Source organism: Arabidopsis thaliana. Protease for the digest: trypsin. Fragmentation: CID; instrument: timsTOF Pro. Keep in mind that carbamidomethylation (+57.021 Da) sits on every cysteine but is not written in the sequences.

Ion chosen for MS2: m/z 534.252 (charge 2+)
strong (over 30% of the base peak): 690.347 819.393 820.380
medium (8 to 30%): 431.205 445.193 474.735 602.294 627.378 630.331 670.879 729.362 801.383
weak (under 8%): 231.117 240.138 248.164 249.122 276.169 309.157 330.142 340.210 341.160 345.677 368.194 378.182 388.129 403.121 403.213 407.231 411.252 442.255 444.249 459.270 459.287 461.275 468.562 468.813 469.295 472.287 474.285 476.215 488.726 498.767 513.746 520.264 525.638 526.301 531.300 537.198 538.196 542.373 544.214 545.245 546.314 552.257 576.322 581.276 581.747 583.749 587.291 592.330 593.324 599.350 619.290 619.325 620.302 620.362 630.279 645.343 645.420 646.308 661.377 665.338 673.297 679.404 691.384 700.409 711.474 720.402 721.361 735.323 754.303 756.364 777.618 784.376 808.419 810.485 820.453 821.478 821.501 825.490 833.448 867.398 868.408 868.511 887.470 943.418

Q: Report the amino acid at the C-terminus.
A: Arginine, R.

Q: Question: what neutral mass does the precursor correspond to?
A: With 1.00728 as the proton mass, (m/z − 1.00728) × 2 = 1066.489 Da.

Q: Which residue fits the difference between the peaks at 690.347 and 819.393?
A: Spacing 129.046 -> glutamate (E), residue mass 129.043.

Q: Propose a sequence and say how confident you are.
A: TFEACNAVR
Match probability: 0.85
Other candidates: nothing close

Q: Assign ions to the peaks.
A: y6 at 690.347, y7 at 819.393, internal CNAV at 445.193, y8-H2O++ at 474.735, y7-H2O at 801.383, b4-H2O at 431.205, b2-H2O at 231.117, y6++ at 345.677, y6-NH3 at 673.297, y5 at 619.290, b2 at 249.122, y4 at 459.270

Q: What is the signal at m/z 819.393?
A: What appears at m/z 819.393 is y7, namely the last 7 residues (EACNAVR), charge 1+.